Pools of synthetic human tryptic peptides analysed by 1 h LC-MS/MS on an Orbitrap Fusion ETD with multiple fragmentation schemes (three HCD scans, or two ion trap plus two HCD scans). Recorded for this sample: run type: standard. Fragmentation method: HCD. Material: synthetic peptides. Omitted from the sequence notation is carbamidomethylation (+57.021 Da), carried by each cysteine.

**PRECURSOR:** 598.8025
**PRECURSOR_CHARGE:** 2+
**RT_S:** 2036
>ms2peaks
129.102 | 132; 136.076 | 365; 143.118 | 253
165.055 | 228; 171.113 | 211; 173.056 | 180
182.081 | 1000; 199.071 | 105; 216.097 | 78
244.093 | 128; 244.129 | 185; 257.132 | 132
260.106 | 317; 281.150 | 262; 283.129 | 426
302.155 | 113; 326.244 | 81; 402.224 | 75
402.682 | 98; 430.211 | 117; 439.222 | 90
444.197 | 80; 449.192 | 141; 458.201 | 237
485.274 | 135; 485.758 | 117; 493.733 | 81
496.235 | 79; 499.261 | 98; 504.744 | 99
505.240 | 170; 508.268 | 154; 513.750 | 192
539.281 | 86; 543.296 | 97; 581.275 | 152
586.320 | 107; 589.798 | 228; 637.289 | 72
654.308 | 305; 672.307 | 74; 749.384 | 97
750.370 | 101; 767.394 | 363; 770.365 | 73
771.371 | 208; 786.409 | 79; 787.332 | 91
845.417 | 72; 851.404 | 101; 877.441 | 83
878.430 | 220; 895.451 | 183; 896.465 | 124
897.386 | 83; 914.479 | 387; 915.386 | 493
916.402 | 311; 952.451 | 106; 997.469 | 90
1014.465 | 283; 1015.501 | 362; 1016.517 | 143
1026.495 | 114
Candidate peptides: {"GLMQLDKQTY": "secure"}
Formula: C52H85N13O17S
Theoretical neutral mass: 1195.5907 Da
Precursor error: -0.2 ppm
Share of listed intensity explained: 56%
Annotation: 136.076 immonium Y; 143.118 a2; 171.113 b2; 182.081 y1; 244.129 internal DK; 260.106 internal MQ; 283.129 y2; 302.155 b3; 430.211 b4; 439.222 y7-H2O 2+; 485.274 internal QLDK; 499.261 b9-H2O 2+; 504.744 y8-H2O 2+; 505.240 y8-NH3 2+; 508.268 b9 2+; 513.750 y8 2+; 539.281 y4; 543.296 b5; 589.798 p-H2O 2+; 637.289 y5-NH3; 654.308 y5; 749.384 y6-H2O; 750.370 y6-NH3; 767.394 y6; 786.409 b7; 877.441 y7-H2O; 878.430 y7-NH3; 895.451 y7; 896.465 b8-H2O; 914.479 b8; 1026.495 y8